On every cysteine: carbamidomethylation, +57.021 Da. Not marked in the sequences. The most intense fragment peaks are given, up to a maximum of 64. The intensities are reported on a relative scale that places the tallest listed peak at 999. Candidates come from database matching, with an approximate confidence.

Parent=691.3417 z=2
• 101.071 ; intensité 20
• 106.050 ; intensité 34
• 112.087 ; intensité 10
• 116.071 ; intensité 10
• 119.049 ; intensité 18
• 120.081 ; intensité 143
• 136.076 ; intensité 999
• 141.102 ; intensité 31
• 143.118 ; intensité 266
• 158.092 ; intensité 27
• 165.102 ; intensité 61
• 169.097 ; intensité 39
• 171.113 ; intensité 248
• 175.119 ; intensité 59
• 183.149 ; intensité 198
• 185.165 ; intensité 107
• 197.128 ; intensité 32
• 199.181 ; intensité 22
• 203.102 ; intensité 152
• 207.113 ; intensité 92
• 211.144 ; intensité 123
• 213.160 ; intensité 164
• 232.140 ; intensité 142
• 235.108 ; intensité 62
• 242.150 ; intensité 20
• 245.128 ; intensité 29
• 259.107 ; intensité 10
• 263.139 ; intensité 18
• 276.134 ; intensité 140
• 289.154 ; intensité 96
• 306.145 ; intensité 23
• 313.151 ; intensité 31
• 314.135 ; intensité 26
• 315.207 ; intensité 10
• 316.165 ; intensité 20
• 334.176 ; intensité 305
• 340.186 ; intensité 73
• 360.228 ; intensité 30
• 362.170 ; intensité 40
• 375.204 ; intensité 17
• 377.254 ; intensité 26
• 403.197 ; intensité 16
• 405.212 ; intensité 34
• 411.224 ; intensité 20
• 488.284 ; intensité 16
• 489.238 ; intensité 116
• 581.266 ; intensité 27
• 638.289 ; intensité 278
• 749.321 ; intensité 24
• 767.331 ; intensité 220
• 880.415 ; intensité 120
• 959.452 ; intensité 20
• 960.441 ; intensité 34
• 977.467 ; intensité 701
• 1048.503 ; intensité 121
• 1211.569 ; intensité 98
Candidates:
- AVYAPLEGGYEGR [high]
Modified residues: none
Elemental formula: C62H92N16O20
Precursor error: +1.1 ppm
Cleavages seen: 9 of 12
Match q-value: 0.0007
Protein: NAD(P)H-quinone oxidoreductase subunit N (ndhN, Q31L05)
Protein's organism: Synechococcus elongatus
Precursor neutral mass: 1380.669 Da
Specificity: one end was not made by the enzyme
Marked peaks: y_1 = 175.119; y_2 = 232.140; y_5 = 581.266; y_6 = 638.289; y_7 = 767.331; y_8 = 880.415; y_9 = 977.467; y_9(2+) = 489.238; y_10 = 1048.503; y_11 = 1211.569; b_2 = 171.113; b_3 = 334.176; b_4 = 405.212; y_1-NH3 = 158.092; y_7-H2O = 749.321; y_9-H2O = 959.452; y_9-NH3 = 960.441; b_3-H2O = 316.165; a_2 = 143.118; int(AP-CO) = 141.102; int(AP) = 169.097; int(PL-CO) = 183.149; int(YA-CO) = 207.113; int(PL) = 211.144; int(YA) = 235.108; int(VY) = 263.139; int(PLE) = 340.186; int(APLE) = 411.224; imm R-NH3 = 112.087; imm Y = 136.076

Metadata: Derived from Synechococcus elongatus PCC 7942 = FACHB-805. The proteins were cleaved with trypsin. The mass spectrometer used for acquisition was Q Exactive.